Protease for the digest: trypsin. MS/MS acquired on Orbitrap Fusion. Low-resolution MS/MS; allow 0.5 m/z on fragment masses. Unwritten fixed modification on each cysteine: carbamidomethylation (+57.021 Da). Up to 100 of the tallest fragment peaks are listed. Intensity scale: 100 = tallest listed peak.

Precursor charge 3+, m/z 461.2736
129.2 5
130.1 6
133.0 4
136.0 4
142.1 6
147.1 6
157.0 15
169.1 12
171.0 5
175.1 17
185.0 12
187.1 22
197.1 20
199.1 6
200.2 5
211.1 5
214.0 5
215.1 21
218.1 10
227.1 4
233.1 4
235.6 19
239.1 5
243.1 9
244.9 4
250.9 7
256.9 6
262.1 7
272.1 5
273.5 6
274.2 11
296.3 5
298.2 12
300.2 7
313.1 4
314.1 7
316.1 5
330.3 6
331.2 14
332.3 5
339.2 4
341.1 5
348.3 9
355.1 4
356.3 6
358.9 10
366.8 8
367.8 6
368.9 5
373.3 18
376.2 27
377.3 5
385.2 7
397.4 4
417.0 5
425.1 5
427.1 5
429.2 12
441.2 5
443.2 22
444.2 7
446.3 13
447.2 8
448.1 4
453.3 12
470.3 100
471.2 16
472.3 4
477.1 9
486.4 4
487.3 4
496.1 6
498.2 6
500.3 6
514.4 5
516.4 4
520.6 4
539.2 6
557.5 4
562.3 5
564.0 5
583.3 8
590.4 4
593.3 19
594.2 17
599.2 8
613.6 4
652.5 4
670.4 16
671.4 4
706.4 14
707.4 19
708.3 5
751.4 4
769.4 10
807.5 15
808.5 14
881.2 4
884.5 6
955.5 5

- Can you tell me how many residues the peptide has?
  Residues: 13.

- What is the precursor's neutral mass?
  The expression (m/z − 1.00728) × 3 evaluates to 1380.799 Da.

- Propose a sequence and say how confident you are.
  1. ALLEADVSLPVVR (99%)

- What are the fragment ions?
    175.1 y1+
  274.2 y2+
  373.3 y3+
  187.1 y3++
  470.3 y4+
  583.3 y5+
  670.4 y6+
  769.4 y7+
  385.2 y7++
  884.5 y8+
  443.2 y8++
  955.5 y9+
  185.0 b2+
  298.2 b3+
  498.2 b5+
  453.3 y4-NH3+
  376.2 y7-H2O++
  157.0 y1-H2O+ or a2+
  471.2 y4+ M+1
  671.4 y6+ M+1